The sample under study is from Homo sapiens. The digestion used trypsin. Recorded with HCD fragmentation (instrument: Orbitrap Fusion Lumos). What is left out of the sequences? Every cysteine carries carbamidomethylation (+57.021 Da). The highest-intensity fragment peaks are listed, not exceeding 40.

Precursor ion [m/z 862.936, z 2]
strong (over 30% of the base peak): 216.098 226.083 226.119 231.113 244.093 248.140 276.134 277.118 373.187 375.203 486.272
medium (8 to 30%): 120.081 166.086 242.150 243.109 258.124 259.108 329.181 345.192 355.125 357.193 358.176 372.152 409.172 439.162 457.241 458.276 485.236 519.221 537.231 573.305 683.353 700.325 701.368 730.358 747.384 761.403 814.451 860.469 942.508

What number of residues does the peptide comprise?
Residues: 14.

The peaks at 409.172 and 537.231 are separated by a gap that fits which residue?
Gap of 128.059 observed, consistent with residue mass 128.059 for glutamine (Q).

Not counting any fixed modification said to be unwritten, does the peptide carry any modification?
No modifications to list.

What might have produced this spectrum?
QFVPQFISQLQNEF (prob. 99%)

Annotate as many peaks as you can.
| m/z | ion |
|---|---|
| 120.081 | imm. F |
| 166.086 | y(1) |
| 216.098 | int(SQ) |
| 226.083 | int(NE-H2O) |
| 226.119 | int(PQ) |
| 242.150 | int(QL) |
| 243.109 | int(QN) |
| 244.093 | int(NE) |
| 248.140 | a(2) |
| 258.124 | b(2)-H2O |
| 259.108 | b(2)-NH3 |
| 276.134 | b(2) |
| 277.118 | y(2)-H2O |
| 329.181 | int(ISQ) |
| 357.193 | b(3)-H2O |
| 358.176 | b(3)-NH3 |
| 372.152 | int(QNE) |
| 373.187 | int(PQF) |
| 375.203 | b(3) |
| 409.172 | y(3) |
| 457.241 | int(SQLQ) |
| 485.236 | int(LQNE) |
| 486.272 | int(PQFI) |
| 519.221 | y(4)-H2O |
| 537.231 | y(4) |
| 573.305 | int(PQFIS) |
| 701.368 | int(PQFISQ) |
| 730.358 | b(6)-NH3 |
| 747.384 | b(6) |
| 860.469 | b(7) |

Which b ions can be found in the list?
b2, b3, b6 and b7.

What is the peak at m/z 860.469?
m/z 860.469 is assigned as b(7), that is, the first 7 residues (QFVPQFI), charge 1+.

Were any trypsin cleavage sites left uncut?
It has none.